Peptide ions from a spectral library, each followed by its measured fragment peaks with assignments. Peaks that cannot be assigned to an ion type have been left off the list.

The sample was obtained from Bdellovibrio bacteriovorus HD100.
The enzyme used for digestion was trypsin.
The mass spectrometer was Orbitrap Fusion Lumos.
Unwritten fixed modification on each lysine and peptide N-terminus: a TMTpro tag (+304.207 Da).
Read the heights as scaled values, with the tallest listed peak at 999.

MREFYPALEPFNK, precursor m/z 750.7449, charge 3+
217.133 167 int(PF-CO)
245.128 83 int(PF)
305.213 202 intact tag
361.202 129 b3^2+
405.246 370 y4^2+
411.223 59 int(PALE)
451.319 480 y1
516.267 176 b5^2+
548.334 79 y2-NH3
564.796 301 b6^2+
565.361 705 y2
600.312 901 b7^2+
656.854 728 b8^2+
712.430 441 y3
721.375 936 b9^2+
769.905 91 b10^2+
809.483 999 y4
851.439 116 b4-NH3
868.468 64 b4
938.526 110 y5
1003.535 172 a5
1014.506 182 b5-NH3
1031.524 181 b5
1171.628 130 a7
1199.619 261 b7
1219.702 77 y8
1312.709 217 b8
1413.746 442 a9
1441.744 595 b9
Probability correct: 99%

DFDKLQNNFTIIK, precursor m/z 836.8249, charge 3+
305.214 270 intact tag
451.318 999 y1
557.821 173 b4^2+
564.403 608 y2
614.366 122 b5^2+
677.490 316 y3
678.393 234 b6^2+
678.894 246 b6^2+ iso1
682.336 333 b3
735.411 114 b7^2+
778.532 251 y4
792.432 379 b8^2+
831.151 223 p-NH3^3+
907.489 144 b10-H2O^2+
907.988 188 b10-NH3^2+
916.494 206 b10^2+
916.995 284 b10^2+ iso1
925.607 150 y5
964.533 176 b11-NH3^2+
973.040 109 b11^2+
1039.647 128 y6
Probability correct: 99%